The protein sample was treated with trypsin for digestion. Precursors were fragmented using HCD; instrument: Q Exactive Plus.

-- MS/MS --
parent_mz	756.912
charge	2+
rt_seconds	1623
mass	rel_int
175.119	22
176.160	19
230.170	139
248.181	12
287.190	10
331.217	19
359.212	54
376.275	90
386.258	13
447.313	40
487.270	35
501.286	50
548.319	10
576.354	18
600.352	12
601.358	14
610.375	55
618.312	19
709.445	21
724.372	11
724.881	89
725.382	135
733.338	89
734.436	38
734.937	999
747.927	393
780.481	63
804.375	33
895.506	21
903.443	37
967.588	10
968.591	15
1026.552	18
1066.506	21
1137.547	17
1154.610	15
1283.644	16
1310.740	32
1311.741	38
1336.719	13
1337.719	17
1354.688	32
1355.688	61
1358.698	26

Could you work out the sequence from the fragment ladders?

In neutral form, the 2+ precursor at m/z 756.912 has a mass of 1511.809 Da.

The y ions, taken from the C-terminus, build up from water plus a proton (19.018):
y1 376.275: +357.257 = K(+229.16)
y2 447.313: +71.038 = A
y3 610.375: +163.062 = Y
y4 709.445: +99.070 = V
y5 780.481: +71.036 = A
y6 895.506: +115.025 = D
y7 1026.552: +131.046 = M
y8 1154.610: +128.058 = Q
Remaining mass between the last y ion and MH+: 358.21 = E with the terminal +229.16

Series: b; read from: N-terminus; start: a proton (1.007):
b1 359.212: +358.205 = E with the terminal +229.16
b2 487.270: +128.058 = Q
b3 618.312: +131.042 = M
b4 733.338: +115.026 = D
b5 804.375: +71.037 = A
b6 903.443: +99.068 = V
b7 1066.506: +163.063 = Y
b8 1137.547: +71.041 = A
Delta mass, final b ion to full peptide (MH+ minus water): 357.26 = K(+229.16)

The spectrum matches [TMT6plex]-EQMDAVYAK[TMT6plex], whose calculated mass is 1511.806 Da.

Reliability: 0.99
Ion assignments:
- 230.17: cleaved tag
- 331.22: a1
- 359.21: b1
- 376.28: y1
- 447.31: y2
- 487.27: b2
- 610.38: y3
- 618.31: b3
- 709.45: y4
- 733.34: b4
- 780.48: y5
- 804.38: b5
- 895.51: y6
- 903.44: b6
- 1026.55: y7
- 1066.51: b7
- 1137.55: b8
- 1154.61: y8